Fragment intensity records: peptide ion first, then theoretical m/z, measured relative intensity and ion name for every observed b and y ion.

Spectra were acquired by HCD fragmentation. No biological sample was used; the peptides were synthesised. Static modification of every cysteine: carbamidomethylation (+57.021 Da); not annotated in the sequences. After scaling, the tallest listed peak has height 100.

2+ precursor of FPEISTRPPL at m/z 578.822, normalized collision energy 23
245.128:16 (b2)
326.207:13 (y3)
374.171:21 (b3)
456.761:2 (y8^2+)
464.748:2 (b8^2+)
482.309:4 (y4)
487.255:16 (b4)
505.287:100 (y9^2+)
574.287:5 (b5)
583.356:12 (y5)
670.388:51 (y6)
675.335:1 (b6)
783.472:27 (y7)
831.436:12 (b7)
912.515:38 (y8)
1009.568:4 (y9)

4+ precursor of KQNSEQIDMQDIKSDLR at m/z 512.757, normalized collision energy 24
175.119:5 (y1)
288.203:24 (y2)
294.143:5 (b5^2+)
358.172:9 (b6^2+)
366.224:4 (y6^2+)
371.204:4 (b3)
414.714:2 (b7^2+)
445.231:5 (y11^3+)
458.236:11 (b4)
487.767:7 (y8^2+)
490.262:4 (y4)
553.287:22 (y9^2+)
587.278:18 (b5)
610.801:100 (y10^2+)
618.357:4 (y5)
667.343:45 (y11^2+)
715.337:25 (b6)
731.372:16 (y12^2+)
846.468:2 (y7)

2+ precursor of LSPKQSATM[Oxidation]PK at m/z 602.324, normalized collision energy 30
147.113:1 (y1)
201.123:6 (b2)
244.166:14 (y2)
453.739:8 (y8^2+)
502.266:100 (y9^2+)
545.782:23 (y10^2+)
554.330:2 (b5)
650.318:12 (y6)
778.376:21 (y7)
1003.524:7 (y9)

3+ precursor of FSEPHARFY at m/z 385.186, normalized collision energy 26
182.081:1 (y1)
347.177:16 (y5^2+)
395.703:100 (y6^2+)
413.204:1 (b7^2+)
460.225:2 (y7^2+)
485.251:2 (y3)
503.741:36 (y8^2+)
556.288:10 (y4)
693.347:5 (y5)
790.399:12 (y6)